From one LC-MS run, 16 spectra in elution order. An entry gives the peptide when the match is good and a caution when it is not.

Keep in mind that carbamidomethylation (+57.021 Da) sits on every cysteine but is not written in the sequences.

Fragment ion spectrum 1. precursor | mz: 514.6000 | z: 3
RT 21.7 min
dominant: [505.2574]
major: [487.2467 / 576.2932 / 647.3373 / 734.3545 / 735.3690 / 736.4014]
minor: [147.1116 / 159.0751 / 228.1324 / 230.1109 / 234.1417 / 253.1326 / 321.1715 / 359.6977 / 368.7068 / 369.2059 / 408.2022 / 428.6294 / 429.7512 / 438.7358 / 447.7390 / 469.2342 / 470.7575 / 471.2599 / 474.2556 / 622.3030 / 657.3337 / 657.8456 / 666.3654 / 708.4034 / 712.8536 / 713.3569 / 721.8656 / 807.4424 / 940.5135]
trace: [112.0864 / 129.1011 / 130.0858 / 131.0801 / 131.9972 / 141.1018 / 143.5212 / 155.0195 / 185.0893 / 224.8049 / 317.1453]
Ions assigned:
- imm. R-NH3, 112.0864
- y1-H2O, 129.1011
- y1-NH3, 130.0858
- int(SA-CO), 131.0801
- y1, 147.1116
- int(SA), 159.0751
- int(PS), 185.0893
- b2, 228.1324
- int(SAA), 230.1109
- y2, 234.1417
- y5++, 253.1326
- int(SAAS), 317.1453
- y3, 321.1715
- b7-H2O++, 359.6977
- b7++, 368.7068
- b7++ isotope, 369.2059
- y4, 408.2022
- b9-H2O++, 438.7358
- b9++, 447.7390
- b10-H2O++, 474.2556
- y5-H2O, 487.2467
- y5, 505.2574
- y6, 576.2932
- y7, 647.3373
- y14++, 657.3337
- a7, 708.4034
- y15-NH3++, 712.8536
- y15-NH3++ isotope, 713.3569
- y8, 734.3545
- b7, 736.4014
- b8, 807.4424
Shortlist:
1. VQRPPSAASAAPSSSK with an M+1 precursor: 90%

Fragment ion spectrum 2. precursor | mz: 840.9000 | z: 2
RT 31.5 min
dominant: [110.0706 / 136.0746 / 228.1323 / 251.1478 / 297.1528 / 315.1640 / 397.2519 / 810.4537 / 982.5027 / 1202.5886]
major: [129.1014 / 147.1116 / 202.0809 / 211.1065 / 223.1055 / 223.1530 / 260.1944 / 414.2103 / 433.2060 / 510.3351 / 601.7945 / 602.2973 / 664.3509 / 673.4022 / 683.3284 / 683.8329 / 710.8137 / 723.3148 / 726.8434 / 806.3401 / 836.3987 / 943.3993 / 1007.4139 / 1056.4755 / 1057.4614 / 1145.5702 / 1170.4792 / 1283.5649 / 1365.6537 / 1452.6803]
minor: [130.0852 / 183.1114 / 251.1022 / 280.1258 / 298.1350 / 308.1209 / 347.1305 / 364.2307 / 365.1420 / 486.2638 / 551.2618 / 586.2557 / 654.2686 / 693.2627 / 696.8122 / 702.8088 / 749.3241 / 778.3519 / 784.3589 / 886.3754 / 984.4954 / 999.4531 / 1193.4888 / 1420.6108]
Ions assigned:
- imm. H, 110.0706
- y1-H2O, 129.1014
- y1-NH3, 130.0852
- imm. Y, 136.0746
- y1, 147.1116
- int(NS), 202.0809
- b2-NH3, 211.1065
- int(SY-CO), 223.1055
- int(IH-CO), 223.1530
- b2, 228.1323
- int(SY), 251.1022
- int(IH), 251.1478
- y2, 260.1944
- b3-H2O, 297.1528
- b3-NH3, 298.1350
- int(SYG), 308.1209
- b3, 315.1640
- int(NSY-H2O), 347.1305
- int(IHI), 364.2307
- int(NSY), 365.1420
- y3, 397.2519
- int(HYI), 414.2103
- y4, 510.3351
- y10++, 601.7945
- y10++ isotope, 602.2973
- y5, 673.4022
- y11++, 683.3284
- y11++ isotope, 683.8329
- b12++, 710.8137
- y12++, 726.8434
- y6, 810.4537
- y8, 982.5027
- b9, 1007.4139
- y9, 1145.5702
- b10, 1170.4792
- y10, 1202.5886
- b11, 1283.5649
- y11, 1365.6537
- b12, 1420.6108
- y12, 1452.6803
Shortlist:
1. INSYGYGDHYIHIK with an M+1 precursor: 90%

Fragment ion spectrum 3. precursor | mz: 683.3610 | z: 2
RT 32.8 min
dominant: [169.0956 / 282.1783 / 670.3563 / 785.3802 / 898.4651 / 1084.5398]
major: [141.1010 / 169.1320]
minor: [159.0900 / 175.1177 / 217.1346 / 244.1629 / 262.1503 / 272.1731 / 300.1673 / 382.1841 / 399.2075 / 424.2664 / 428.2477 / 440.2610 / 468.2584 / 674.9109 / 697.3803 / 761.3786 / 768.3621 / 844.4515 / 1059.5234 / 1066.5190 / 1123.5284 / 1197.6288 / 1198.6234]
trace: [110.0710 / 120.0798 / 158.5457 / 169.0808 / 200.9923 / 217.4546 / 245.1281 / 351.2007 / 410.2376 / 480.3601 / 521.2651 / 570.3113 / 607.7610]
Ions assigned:
- imm. H, 110.0710
- a2, 141.1010
- imm. W, 159.0900
- b2, 169.0956
- y1, 175.1177
- y2, 262.1503
- int(IW-CO), 272.1731
- b3, 282.1783
- int(IW), 300.1673
- y3-NH3, 382.1841
- y3, 399.2075
- a4, 440.2610
- b4, 468.2584
- y6, 670.3563
- y7-NH3, 768.3621
- y7, 785.3802
- y8, 898.4651
- y9-H2O, 1066.5190
- y9, 1084.5398
- y10, 1197.6288
- y10 isotope, 1198.6234
Shortlist:
1. PAIWIDTGIHSR: 99%

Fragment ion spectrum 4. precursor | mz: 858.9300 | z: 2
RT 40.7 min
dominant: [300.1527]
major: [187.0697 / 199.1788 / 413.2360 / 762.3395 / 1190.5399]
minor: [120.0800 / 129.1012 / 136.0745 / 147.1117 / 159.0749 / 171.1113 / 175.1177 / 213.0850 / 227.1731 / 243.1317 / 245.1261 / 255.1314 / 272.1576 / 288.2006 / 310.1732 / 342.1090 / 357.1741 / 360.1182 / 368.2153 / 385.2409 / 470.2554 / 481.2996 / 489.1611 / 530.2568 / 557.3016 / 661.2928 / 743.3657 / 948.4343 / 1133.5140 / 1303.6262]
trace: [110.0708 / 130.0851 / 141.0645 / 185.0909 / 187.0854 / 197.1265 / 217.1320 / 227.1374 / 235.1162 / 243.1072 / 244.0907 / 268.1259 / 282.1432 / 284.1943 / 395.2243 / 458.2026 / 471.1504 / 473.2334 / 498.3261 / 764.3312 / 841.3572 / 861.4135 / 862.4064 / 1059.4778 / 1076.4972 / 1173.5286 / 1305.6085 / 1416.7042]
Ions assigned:
- y1-H2O, 129.1012
- y1-NH3, 130.0851
- imm. Y, 136.0745
- y1, 147.1117
- a2, 159.0749
- int(IG), 171.1113
- b2, 187.0697
- int(IL-CO), 199.1788
- int(IL), 227.1731
- int(GGQ), 243.1072
- int(EI), 243.1317
- a3, 272.1576
- b3-H2O, 282.1432
- int(LIG), 284.1943
- b3, 300.1527
- y2, 310.1732
- a4, 385.2409
- b4-H2O, 395.2243
- b4, 413.2360
- y3, 473.2334
- y4, 530.2568
- y5, 661.2928
- y6, 762.3395
- y7, 861.4135
- y8, 948.4343
- y9-NH3, 1059.4778
- y9, 1076.4972
- y10, 1133.5140
- y11, 1190.5399
- y12, 1303.6262
- y13, 1416.7042
Shortlist:
1. GEILIGGQSVTMGYYK with an M+1 precursor: 90%

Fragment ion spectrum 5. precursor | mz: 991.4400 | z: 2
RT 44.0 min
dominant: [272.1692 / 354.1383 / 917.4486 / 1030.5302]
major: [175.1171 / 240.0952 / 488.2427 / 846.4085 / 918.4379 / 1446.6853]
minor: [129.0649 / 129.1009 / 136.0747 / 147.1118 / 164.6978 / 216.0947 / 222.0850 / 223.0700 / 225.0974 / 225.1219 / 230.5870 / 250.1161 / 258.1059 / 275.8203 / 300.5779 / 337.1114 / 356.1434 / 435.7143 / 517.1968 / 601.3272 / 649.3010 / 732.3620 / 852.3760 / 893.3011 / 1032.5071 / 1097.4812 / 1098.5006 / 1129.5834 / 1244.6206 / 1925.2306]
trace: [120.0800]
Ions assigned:
- imm. Y, 136.0747
- y1, 175.1171
- b2-H2O, 240.0952
- b2, 258.1059
- y2, 272.1692
- b3-H2O, 354.1383
- y4, 488.2427
- b4-H2O, 517.1968
- y5, 601.3272
- y6, 732.3620
- y7, 846.4085
- y8, 917.4486
- y9, 1030.5302
- y10, 1129.5834
- y11, 1244.6206
- y13, 1446.6853
Shortlist:
1. EQNYSDDVLANMISEPR with an M+1 precursor: 90%

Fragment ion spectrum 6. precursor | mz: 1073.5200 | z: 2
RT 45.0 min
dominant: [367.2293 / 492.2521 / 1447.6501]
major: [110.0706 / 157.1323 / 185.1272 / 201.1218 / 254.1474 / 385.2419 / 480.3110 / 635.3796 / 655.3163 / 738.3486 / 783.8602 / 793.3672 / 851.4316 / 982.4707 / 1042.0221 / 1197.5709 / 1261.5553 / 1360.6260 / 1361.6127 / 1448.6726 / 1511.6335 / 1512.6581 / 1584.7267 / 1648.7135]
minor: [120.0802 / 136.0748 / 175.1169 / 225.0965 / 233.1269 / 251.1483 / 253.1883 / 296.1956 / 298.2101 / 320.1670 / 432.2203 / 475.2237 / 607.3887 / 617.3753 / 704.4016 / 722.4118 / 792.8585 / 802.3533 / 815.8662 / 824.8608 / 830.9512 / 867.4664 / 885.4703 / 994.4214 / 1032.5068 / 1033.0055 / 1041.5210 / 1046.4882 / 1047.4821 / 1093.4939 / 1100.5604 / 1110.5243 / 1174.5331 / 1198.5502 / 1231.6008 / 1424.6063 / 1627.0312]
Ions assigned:
- imm. H, 110.0706
- imm. Y, 136.0748
- a2, 157.1323
- y1, 175.1169
- b2, 185.1272
- int(IS), 201.1218
- int(HS), 225.0965
- int(IH), 251.1483
- b3, 298.2101
- b4-H2O, 367.2293
- b4, 385.2419
- y4-NH3, 475.2237
- b5-H2O, 480.3110
- y4, 492.2521
- a6, 607.3887
- b6-H2O, 617.3753
- b6, 635.3796
- y5, 655.3163
- b7-H2O, 704.4016
- b7, 722.4118
- y6-CH4SO, 738.3486
- y13-CH4SO++, 792.8585
- y6, 802.3533
- y13-H2O++, 815.8662
- y13++, 824.8608
- y7-CH4SO, 851.4316
- b8-H2O, 867.4664
- b8, 885.4703
- y8-CH4SO, 982.4707
- precursor-CH4SO++, 1041.5210
- y8, 1046.4882
- b10, 1100.5604
- y9-CH4SO, 1110.5243
- y9, 1174.5331
- b11, 1231.6008
- y10, 1261.5553
- y11-CH4SO, 1360.6260
- y11, 1424.6063
- y12-CH4SO, 1447.6501
- y12, 1511.6335
- y13, 1648.7135
Shortlist:
1. ALISIHSYSQMLM(ox)YPYGR: 98%

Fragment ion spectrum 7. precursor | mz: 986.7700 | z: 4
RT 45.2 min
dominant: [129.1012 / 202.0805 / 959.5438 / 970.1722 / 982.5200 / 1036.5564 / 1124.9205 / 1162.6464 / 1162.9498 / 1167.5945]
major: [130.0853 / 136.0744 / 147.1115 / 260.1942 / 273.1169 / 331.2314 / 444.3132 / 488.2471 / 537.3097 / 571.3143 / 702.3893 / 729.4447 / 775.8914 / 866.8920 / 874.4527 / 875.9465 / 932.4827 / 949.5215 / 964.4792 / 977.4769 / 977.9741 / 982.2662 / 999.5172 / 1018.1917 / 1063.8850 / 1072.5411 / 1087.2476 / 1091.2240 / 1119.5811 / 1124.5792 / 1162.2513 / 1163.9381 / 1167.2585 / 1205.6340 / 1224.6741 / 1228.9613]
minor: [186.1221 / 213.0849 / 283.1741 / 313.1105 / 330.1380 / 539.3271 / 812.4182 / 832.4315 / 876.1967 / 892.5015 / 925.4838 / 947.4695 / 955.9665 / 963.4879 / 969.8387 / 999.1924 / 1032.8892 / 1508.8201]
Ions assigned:
- y1-H2O, 129.1012
- y1-NH3, 130.0853
- imm. Y, 136.0744
- y1, 147.1115
- int(GK), 186.1221
- b2, 202.0805
- int(N(deam)P), 213.0849
- y2, 260.1942
- b3, 273.1169
- b4-NH3, 313.1105
- b4, 330.1380
- y3, 331.2314
- y4, 444.3132
- b6, 571.3143
- y7, 729.4447
- b13++, 775.8914
- b14++, 832.4315
- y8, 892.5015
- b23+++, 932.4827
- y9, 949.5215
- b16++, 963.4879
- b24+++, 970.1722
- precursor-H2O++++, 982.2662
- precursor-NH3++++, 982.5200
- b25+++, 999.1924
- b26+++, 1018.1917
- y26+++, 1032.8892
- y10, 1036.5564
- b27+++, 1072.5411
- y27+++, 1087.2476
- b29+++, 1124.5792
- b29+++ isotope, 1124.9205
- y29+++, 1162.9498
- b30+++, 1167.5945
- y30+++, 1205.6340
- b32+++, 1228.9613
- y14, 1508.8201
Shortlist:
1. SNAGKINYVFRHYIFN(deam)PRKEPVYLSGYGVELAIK: 70%
2. SNAGKINYVFRHYIFNPRKEPVYLSGYGVELAIK with an M+1 precursor: 30%
Deamidation and a 13C precursor both add about 1 Da.

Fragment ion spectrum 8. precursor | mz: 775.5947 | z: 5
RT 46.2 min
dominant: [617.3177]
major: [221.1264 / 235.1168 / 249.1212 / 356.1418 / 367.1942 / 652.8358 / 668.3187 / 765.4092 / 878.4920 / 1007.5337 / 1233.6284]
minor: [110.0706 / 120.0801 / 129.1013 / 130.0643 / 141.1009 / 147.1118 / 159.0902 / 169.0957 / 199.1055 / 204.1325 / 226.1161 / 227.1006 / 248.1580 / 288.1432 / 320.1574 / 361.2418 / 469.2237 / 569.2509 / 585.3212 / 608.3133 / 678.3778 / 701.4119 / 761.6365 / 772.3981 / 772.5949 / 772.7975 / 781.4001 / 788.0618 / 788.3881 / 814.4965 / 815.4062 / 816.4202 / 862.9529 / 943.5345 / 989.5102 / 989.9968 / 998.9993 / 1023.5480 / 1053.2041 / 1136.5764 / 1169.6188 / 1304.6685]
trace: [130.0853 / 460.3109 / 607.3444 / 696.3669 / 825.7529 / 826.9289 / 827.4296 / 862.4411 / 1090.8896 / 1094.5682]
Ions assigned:
- imm. H, 110.0706
- y1-H2O, 129.1013
- y1-NH3, 130.0853
- y1, 147.1118
- imm. W, 159.0902
- y2, 204.1325
- b2, 235.1168
- b3-H2O, 288.1432
- y3, 367.1942
- y5, 569.2509
- y6, 668.3187
- int(PAIWID), 696.3669
- y7, 781.4001
- b7-H2O, 815.4062
- y15++, 826.9289
- y15++ isotope, 827.4296
- y16++, 862.4411
- b17-NH3++, 998.9993
- y9, 1023.5480
- y10, 1094.5682
Shortlist:
1. HPAIWIDTGIHSREWITHATGIWTANKIVSDYGK: 90%

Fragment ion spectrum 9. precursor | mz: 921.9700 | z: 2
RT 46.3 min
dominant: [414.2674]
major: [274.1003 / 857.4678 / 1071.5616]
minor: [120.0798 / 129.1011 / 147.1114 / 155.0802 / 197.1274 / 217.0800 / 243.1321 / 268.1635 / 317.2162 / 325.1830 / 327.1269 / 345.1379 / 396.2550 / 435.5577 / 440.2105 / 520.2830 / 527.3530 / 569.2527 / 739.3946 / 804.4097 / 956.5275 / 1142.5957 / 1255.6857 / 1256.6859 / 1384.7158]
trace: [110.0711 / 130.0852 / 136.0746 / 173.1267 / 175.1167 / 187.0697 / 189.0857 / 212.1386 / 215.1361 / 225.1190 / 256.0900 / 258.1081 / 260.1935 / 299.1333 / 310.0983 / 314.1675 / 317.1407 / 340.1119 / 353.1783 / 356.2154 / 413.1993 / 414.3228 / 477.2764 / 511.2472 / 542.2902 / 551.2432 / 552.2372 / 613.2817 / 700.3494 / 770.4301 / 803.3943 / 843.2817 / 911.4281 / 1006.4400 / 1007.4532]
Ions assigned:
- y1-H2O, 129.1011
- y1-NH3, 130.0852
- y1, 147.1114
- int(PG), 155.0802
- int(EG), 187.0697
- a2, 189.0857
- int(LE-CO), 215.1361
- b2, 217.0800
- int(LE), 243.1321
- b3-H2O, 256.0900
- int(EGA), 258.1081
- y2, 260.1935
- int(LPG), 268.1635
- b3, 274.1003
- int(ALE), 314.1675
- a4, 317.1407
- y3, 317.2162
- b4-H2O, 327.1269
- b4, 345.1379
- int(LEL), 356.2154
- y4-H2O, 396.2550
- y4, 414.2674
- b5-H2O, 440.2105
- y5, 527.3530
- b6-H2O, 569.2527
- b7, 700.3494
- y7, 770.4301
- y8, 857.4678
- y9, 956.5275
- y10, 1071.5616
- y11, 1142.5957
- y12, 1255.6857
- y12 isotope, 1256.6859
- y13, 1384.7158
Shortlist:
1. SEGALELADVSNELPGLK with an M+1 precursor: 90%

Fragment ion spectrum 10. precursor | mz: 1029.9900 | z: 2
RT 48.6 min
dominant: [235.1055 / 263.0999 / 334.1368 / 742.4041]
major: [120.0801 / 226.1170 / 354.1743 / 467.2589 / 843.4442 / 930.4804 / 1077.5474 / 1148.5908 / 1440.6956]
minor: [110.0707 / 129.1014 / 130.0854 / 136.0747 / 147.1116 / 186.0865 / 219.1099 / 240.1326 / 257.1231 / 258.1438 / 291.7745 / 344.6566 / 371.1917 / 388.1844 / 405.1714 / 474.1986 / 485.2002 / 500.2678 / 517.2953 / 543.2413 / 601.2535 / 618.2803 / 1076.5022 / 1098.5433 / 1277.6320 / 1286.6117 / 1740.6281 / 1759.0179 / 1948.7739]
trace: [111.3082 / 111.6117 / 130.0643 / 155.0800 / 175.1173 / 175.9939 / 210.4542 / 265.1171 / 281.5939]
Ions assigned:
- imm. F, 120.0801
- y1-H2O, 129.1014
- y1-NH3, 130.0854
- imm. Y, 136.0747
- y1, 147.1116
- int(AN), 186.0865
- int(FA), 219.1099
- int(PQ), 226.1170
- a2, 235.1055
- int(QQ), 257.1231
- y2-H2O, 258.1438
- b2, 263.0999
- b3, 334.1368
- int(PQQ), 354.1743
- int(QLE), 371.1917
- b4, 405.1714
- int(PQQL), 467.2589
- y4-NH3, 500.2678
- y4, 517.2953
- b6-NH3, 601.2535
- b6, 618.2803
- y6, 742.4041
- y7, 843.4442
- y8, 930.4804
- y9, 1077.5474
- y10, 1148.5908
- y11, 1277.6320
- y12, 1440.6956
Shortlist:
1. DFAANVYEAFSTPQQLEK with an M+1 precursor: 90%

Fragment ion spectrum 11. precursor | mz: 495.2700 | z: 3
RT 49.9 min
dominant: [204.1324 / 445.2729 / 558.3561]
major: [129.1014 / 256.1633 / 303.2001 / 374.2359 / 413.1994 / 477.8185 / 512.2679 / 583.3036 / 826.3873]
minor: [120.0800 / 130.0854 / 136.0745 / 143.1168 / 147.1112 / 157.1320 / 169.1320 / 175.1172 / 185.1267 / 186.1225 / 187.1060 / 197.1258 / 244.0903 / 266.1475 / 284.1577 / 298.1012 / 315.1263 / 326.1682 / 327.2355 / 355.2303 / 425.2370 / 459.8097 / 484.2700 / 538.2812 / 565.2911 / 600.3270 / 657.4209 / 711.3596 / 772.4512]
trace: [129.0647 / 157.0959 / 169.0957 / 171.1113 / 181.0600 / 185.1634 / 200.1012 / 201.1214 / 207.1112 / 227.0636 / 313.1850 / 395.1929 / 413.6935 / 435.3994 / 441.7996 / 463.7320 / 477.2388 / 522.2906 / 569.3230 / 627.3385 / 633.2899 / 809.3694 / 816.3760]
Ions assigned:
- y1-H2O, 129.1014
- y1-NH3, 130.0854
- int(VA-CO), 143.1168
- y1, 147.1112
- a2, 157.0959
- int(LA-CO), 157.1320
- int(PV-CO), 169.1320
- int(VA), 171.1113
- int(LA), 185.1267
- y2-H2O, 186.1225
- y2-NH3, 187.1060
- int(PV), 197.1258
- int(AQ), 200.1012
- y2, 204.1324
- int(QD), 244.0903
- a3, 256.1633
- b3-H2O, 266.1475
- b3, 284.1577
- y3, 303.2001
- int(AQD), 315.1263
- int(PVE), 326.1682
- int(VLAA), 355.2303
- y4, 374.2359
- b4-H2O, 395.1929
- b4, 413.1994
- int(PVEV), 425.2370
- y5, 445.2729
- a5, 484.2700
- b5, 512.2679
- y6, 558.3561
- b6-H2O, 565.2911
- b6, 583.3036
- y12++, 600.3270
- y7, 657.4209
- b7, 711.3596
- y8, 772.4512
- b8, 826.3873
Shortlist:
1. SPVEVAQDVLAAVGK with an M+1 precursor: 90%

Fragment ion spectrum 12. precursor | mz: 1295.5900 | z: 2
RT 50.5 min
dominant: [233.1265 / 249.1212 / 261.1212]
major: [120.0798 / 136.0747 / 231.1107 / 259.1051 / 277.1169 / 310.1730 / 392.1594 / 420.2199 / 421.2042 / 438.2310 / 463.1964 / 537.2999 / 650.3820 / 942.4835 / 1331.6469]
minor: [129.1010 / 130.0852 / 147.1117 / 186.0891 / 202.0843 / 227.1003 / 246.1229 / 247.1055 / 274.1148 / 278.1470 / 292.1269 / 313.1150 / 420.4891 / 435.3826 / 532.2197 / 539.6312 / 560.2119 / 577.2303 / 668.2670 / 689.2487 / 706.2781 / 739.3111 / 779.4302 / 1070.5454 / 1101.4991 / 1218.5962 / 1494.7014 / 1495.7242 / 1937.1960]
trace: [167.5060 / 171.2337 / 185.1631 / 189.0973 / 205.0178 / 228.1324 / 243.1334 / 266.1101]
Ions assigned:
- imm. F, 120.0798
- y1-H2O, 129.1010
- y1-NH3, 130.0852
- imm. Y, 136.0747
- y1, 147.1117
- int(VQ), 228.1324
- int(PY-CO), 233.1265
- int(EL), 243.1334
- a2, 249.1212
- b2-H2O, 259.1051
- int(PY), 261.1212
- b2, 277.1169
- int(QY), 292.1269
- y2, 310.1730
- int(PYM), 392.1594
- y3-H2O, 420.2199
- y3-NH3, 421.2042
- y3, 438.2310
- int(PYMA), 463.1964
- y4, 537.2999
- y5, 650.3820
- y6, 779.4302
- y7, 942.4835
- y8, 1070.5454
- y10, 1331.6469
- y11, 1494.7014
Shortlist:
1. EFIPYMAN(deam)EYNFQYELVQYK: 55%
2. EFIPYMANEYNFQYELVQYK with an M+1 precursor: 40%
Deamidation and a 13C precursor both add about 1 Da.

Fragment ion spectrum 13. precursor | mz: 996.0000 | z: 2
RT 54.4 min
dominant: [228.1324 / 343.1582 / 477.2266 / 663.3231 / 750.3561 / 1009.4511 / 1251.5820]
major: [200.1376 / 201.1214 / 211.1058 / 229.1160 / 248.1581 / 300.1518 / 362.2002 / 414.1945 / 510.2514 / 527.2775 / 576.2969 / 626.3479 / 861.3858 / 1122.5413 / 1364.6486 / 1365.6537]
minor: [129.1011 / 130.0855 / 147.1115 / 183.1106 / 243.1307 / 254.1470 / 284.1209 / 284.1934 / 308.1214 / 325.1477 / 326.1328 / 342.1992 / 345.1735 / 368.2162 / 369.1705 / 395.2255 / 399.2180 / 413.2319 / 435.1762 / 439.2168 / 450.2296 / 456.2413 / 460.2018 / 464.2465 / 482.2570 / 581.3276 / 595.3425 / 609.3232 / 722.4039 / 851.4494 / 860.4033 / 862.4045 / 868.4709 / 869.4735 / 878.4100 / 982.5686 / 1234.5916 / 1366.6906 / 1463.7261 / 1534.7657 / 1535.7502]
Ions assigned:
- y1-H2O, 129.1011
- y1-NH3, 130.0855
- y1, 147.1115
- a2, 200.1376
- int(LD-CO), 201.1214
- b2-NH3, 211.1058
- b2, 228.1324
- int(LD), 229.1160
- int(LE), 243.1307
- y2, 248.1581
- int(LAV), 284.1934
- int(DLA), 300.1518
- b3-H2O, 325.1477
- b3-NH3, 326.1328
- int(LDL), 342.1992
- b3, 343.1582
- y3-NH3, 345.1735
- y3, 362.2002
- int(DLAV), 399.2180
- b4-NH3, 439.2168
- b4, 456.2413
- y4-NH3, 460.2018
- y4, 477.2266
- b5-NH3, 510.2514
- b5, 527.2775
- y5, 576.2969
- b6-NH3, 609.3232
- b6, 626.3479
- y6, 663.3231
- b7-NH3, 722.4039
- y7, 750.3561
- b8-NH3, 851.4494
- y8-H2O, 860.4033
- y8-NH3, 861.3858
- b8, 868.4709
- b8 isotope, 869.4735
- y8, 878.4100
- y9, 1009.4511
- y10, 1122.5413
- y11, 1251.5820
- y12, 1364.6486
- y12 isotope, 1365.6537
- y13, 1463.7261
- y14, 1534.7657
Shortlist:
1. NLDLAVLELMQSSVDNTK with an M+1 precursor: 90%

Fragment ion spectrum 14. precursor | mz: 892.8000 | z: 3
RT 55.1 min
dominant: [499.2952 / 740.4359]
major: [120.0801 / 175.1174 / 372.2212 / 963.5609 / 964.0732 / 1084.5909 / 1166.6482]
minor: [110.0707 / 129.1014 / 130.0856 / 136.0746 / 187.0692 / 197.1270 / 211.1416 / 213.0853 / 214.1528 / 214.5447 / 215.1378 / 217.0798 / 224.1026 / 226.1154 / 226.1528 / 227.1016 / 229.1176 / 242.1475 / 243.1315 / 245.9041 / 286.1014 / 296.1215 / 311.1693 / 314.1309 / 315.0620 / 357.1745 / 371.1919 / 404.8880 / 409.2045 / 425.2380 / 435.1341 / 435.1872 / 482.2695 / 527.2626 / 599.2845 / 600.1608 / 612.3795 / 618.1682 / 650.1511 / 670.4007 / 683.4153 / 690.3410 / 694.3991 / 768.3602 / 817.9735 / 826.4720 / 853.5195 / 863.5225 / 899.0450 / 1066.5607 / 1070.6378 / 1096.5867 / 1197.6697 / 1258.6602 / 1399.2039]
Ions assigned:
- y1, 175.1174
- a2, 215.1378
- int(LGA), 242.1475
- b2, 243.1315
- int(PDT-H2O), 296.1215
- int(PDT), 314.1309
- int(QLD), 357.1745
- b3, 371.1919
- int(VLPD), 425.2380
- y4-NH3, 482.2695
- y4, 499.2952
- y5, 612.3795
- y6, 683.4153
- y7, 740.4359
- y8, 853.5195
- y11, 1166.6482
Shortlist:
1. LEQLDLGGN(deam)DLEVLPDTLGALPNLR: 65%
2. LEQLDLGGNDLEVLPDTLGALPNLR with an M+1 precursor: 20%
Deamidation and a 13C precursor both add about 1 Da.

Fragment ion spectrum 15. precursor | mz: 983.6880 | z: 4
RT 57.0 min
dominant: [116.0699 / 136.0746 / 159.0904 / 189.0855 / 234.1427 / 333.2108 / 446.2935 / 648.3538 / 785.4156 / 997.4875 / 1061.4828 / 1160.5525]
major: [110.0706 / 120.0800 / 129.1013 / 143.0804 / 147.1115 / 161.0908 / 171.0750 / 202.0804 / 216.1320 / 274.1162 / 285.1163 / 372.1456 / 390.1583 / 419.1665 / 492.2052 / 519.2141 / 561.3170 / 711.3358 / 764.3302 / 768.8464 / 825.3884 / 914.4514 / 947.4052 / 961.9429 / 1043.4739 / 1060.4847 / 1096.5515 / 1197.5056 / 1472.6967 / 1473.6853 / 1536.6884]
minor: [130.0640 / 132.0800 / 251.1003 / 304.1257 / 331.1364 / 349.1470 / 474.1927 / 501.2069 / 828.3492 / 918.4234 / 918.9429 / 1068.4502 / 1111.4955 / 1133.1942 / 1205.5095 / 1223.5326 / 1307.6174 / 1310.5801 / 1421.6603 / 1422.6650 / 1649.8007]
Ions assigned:
- imm. H, 110.0706
- imm. F, 120.0800
- y1-H2O, 129.1013
- imm. Y, 136.0746
- y1, 147.1115
- imm. W, 159.0904
- a2, 161.0908
- b2-H2O, 171.0750
- b2, 189.0855
- int(NS), 202.0804
- y2-H2O, 216.1320
- y2, 234.1427
- int(SY), 251.1003
- int(SW), 274.1162
- b3-H2O, 285.1163
- int(NSF-H2O), 331.1364
- y3, 333.2108
- int(NSF), 349.1470
- b4-H2O, 372.1456
- b4, 390.1583
- y4, 446.2935
- b5-H2O, 519.2141
- y5, 561.3170
- y6, 648.3538
- y12++, 711.3358
- y13++, 768.8464
- y7, 785.4156
- y14++, 825.3884
- y8, 914.4514
- y15++, 918.4234
- y16++, 961.9429
- y9-CH4SO, 997.4875
- y17++, 1043.4739
- y9, 1061.4828
- y10-CH4SO, 1096.5515
- y10, 1160.5525
- y11, 1307.6174
- y12, 1421.6603
- y12 isotope, 1422.6650
- y13-CH4SO, 1472.6967
- y13, 1536.6884
Shortlist:
1. STNSFSYSSYHTLEEIYSWIDNFVM(ox)EHSDIVSK: 99%

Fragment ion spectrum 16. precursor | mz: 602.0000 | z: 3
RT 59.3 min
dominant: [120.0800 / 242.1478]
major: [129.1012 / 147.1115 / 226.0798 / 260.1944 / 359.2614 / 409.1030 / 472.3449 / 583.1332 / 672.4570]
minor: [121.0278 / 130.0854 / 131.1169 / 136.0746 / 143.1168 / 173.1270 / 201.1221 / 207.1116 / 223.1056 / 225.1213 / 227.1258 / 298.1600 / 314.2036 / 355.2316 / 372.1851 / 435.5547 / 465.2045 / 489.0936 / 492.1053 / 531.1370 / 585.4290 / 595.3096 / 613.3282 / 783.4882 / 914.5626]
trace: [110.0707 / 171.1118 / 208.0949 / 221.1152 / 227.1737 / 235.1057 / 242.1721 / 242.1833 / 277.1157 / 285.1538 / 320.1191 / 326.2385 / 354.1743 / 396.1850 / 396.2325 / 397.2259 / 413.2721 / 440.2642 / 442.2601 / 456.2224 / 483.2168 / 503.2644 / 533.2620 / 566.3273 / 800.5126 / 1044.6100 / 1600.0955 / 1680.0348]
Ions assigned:
- imm. F, 120.0800
- y1-H2O, 129.1012
- y1-NH3, 130.0854
- int(IG-CO), 143.1168
- y1, 147.1115
- int(IG), 171.1118
- int(SI-CO), 173.1270
- int(SI), 201.1221
- int(SF-CO), 207.1116
- b2-NH3, 225.1213
- int(IL), 227.1737
- int(SF), 235.1057
- b2, 242.1478
- y2-H2O, 242.1833
- y2, 260.1944
- int(FE), 277.1157
- int(IGN), 285.1538
- int(SIL), 314.2036
- int(ILV), 326.2385
- b3, 355.2316
- y3, 359.2614
- int(IGNS), 372.1851
- int(SILV), 413.2721
- int(QSIL), 442.2601
- y4, 472.3449
- y5, 585.4290
- b6-H2O, 595.3096
- b6, 613.3282
- y6, 672.4570
- y7-NH3, 783.4882
- y7, 800.5126
- y8, 914.5626
Shortlist:
1. IQIGNSFENQSILVLK with an M+1 precursor: 90%

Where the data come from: Organism(s): Homo sapiens. Proteins were subjected to digestion with trypsin. Fragmentation technique: HCD.